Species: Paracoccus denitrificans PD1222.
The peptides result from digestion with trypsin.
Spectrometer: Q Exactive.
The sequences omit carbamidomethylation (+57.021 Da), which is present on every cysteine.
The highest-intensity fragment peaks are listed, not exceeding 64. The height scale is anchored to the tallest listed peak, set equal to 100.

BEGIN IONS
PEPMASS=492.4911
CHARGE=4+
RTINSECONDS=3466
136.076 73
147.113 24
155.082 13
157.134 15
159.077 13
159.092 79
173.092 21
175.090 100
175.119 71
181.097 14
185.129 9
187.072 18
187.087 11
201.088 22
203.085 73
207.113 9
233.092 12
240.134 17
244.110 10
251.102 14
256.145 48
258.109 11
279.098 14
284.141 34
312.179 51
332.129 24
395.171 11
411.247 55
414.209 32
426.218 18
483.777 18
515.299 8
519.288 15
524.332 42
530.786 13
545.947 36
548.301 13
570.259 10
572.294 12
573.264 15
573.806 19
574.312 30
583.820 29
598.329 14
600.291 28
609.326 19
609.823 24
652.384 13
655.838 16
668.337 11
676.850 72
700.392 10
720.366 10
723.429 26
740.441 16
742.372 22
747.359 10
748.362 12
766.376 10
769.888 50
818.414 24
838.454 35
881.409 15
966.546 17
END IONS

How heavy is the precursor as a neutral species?
The value is 1965.935 Da, the product of (m/z − 1.00728) and 4.

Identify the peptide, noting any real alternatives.
MAEPWGEAEKDAQLVHR (firm)

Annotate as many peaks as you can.
y1 at 175.119 | y2 at 312.179 | y3 at 411.247 | y4 at 524.332 | y5 at 652.384 | y6 at 723.429 | y7 at 838.454 | y8 at 966.546 | y8(2+) at 483.777 | y9(2+) at 548.301 | y10(2+) at 583.820 | y12(2+) at 676.850 | y13(2+) at 769.888 | y14(2+) at 818.414 | y14(3+) at 545.947 | b2 at 203.085 | b3 at 332.129 | y12-NH3(2+) at 668.337 | a2 at 175.090 | internal-GE-CO at 159.077 | internal-AE-CO at 173.092 | internal-GE at 187.072 | internal-AE at 201.088 | internal-WG at 244.110 | internal-PW-CO at 256.145 | internal-GEA at 258.109 | internal-PW at 284.141 | immonium W at 159.092

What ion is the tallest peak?
It is a2 at m/z 175.090: the first 2 residues (MA), charge 1+, minus CO.

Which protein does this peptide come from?
coproporphyrinogen oxidase (Pden_1752, A1B2V5), residues 232 to 248.